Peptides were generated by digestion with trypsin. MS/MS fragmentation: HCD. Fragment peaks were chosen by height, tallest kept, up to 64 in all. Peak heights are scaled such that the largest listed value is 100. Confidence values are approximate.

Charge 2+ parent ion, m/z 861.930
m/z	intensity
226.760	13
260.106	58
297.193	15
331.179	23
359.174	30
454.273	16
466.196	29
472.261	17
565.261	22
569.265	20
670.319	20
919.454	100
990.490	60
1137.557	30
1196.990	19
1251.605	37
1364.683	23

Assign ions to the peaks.
466.196 -> y4; 565.261 -> y5 +V; 919.454 -> y9; 990.490 -> y10 +A; 1137.557 -> y11 +F; 1251.605 -> y12 +N; 1364.683 -> y13 +L; 260.106 -> b3 +AGM; 359.174 -> b4 +V; 472.261 -> b5 +L; 331.179 -> a4

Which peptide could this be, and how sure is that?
{"AGMVLNFAPSAVVSECK": "99%"}